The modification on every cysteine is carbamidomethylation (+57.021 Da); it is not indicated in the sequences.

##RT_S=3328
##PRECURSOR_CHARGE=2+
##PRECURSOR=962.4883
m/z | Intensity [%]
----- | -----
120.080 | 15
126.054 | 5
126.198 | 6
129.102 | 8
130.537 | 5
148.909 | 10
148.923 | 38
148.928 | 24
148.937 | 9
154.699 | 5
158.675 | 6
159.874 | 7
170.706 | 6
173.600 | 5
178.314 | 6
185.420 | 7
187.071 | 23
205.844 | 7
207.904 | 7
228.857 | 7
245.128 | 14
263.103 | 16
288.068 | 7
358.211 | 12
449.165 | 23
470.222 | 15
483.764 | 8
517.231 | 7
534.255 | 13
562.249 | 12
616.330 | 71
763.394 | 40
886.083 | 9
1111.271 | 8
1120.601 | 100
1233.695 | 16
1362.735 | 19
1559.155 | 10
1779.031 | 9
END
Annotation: y5+ at 616.330 | y6+ +F at 763.394 | y9+ +PFI at 1120.601 | y10+ +L at 1233.695 | y11+ +E at 1362.735 | b2+ +GE at 187.071 | b4+ +FD at 449.165 | b5+ +I at 562.249 | y1-H2O+ at 129.102 | a5+ at 534.255 | internal PF at 245.128 | internal FD at 263.103 | internal LPF at 358.211 | internal PDEK at 470.222 | F immonium at 120.080
Putative peptide: GEFDIELPFIFPDEKK 0.90
Modifications: none | Molecular formula: C92H134N18O27 | Calculated monoisotopic mass: 1922.9666 Da | Bond coverage: 7 of 15 | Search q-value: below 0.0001 | Precursor neutral mass: 1922.962 Da | Order not shown by the fragments: G1-E2, F3-D4, P8-I10, P12-K16

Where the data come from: The origin of the sample is Prevotella intermedia ATCC 25611 = DSM 20706. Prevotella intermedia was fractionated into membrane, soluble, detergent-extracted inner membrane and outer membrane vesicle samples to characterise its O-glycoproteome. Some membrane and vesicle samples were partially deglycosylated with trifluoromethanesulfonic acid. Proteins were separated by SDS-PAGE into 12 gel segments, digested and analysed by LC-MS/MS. Recorded for this sample: strain: ATCC 25611. Cleaved with trypsin. MS used: Orbitrap Fusion Lumos.